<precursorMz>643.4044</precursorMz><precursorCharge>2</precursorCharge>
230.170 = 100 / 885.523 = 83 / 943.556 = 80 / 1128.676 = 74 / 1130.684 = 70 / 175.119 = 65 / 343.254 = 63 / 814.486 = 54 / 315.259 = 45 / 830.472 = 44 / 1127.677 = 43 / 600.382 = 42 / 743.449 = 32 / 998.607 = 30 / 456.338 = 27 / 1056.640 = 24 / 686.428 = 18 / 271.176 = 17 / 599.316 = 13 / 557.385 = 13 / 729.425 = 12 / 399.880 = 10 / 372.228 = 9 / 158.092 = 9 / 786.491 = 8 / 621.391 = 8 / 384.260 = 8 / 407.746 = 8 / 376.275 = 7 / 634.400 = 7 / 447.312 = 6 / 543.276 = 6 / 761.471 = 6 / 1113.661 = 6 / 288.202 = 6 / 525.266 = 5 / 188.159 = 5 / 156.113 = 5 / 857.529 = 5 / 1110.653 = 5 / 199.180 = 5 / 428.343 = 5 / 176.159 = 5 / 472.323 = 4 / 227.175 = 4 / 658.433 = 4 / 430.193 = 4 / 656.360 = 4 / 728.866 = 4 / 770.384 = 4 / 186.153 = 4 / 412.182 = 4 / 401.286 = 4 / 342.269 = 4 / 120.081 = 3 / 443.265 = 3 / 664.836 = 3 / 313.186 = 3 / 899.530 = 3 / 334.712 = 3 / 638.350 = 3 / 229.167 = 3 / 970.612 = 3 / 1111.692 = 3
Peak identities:
- 175.119: y1 +R
- 288.202: y2 +L
- 401.286: y3 +L
- 472.323: y4 +A
- 600.382: y6 +GA
- 729.425: y7 +E
- 830.472: y8 +T
- 943.556: y9 +I
- 343.254: b1 +(tmt)-I
- 456.338: b2 +I
- 557.385: b3 +T
- 686.428: b4 +E
- 743.449: b5 +G
- 814.486: b6 +A
- 885.523: b7 +A
- 998.607: b8 +L
- 1111.692: b9 +L
- 158.092: y1-NH3
- 271.176: y2-NH3
- 384.260: y3-NH3
- 315.259: a1
- 428.343: a2
- 658.433: a4
- 786.491: a6
- 857.529: a7
- 970.612: a8
- 634.400: precursor-H2O^2
- 199.180: int LL-CO
- 227.175: int LL
- 313.186: int GAAL
- 230.170: cleaved tag
Match: (tmt)-IITEGAALLR
Certainty: 99%
Modified residues: a TMT 6/10/11-plex tag on the N-terminus
Chemical formula: C55[13C]4H105N14[15N]O16
Share of listed intensity explained: 69%
Cleavages seen: 9 of 9
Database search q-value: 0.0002
Protein: Serine/threonine-protein phosphatase 2B catalytic subunit 1 (CanA1, P48456)
Protein positions: 104-113
Organism: Drosophila melanogaster

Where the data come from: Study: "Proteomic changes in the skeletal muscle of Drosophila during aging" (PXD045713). Sample organism: Drosophila melanogaster. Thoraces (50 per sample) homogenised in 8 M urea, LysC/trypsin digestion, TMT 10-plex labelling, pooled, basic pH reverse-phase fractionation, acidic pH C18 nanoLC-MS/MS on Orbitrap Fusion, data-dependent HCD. The sample: run type: fraction series; strain: w1118; material: thorax (skeletal muscle), male; mixed conditions: age 1 week and 8 weeks; fraction: 1. The protease here was trypsin. Mass spectrometer Orbitrap Fusion, fragmentation HCD.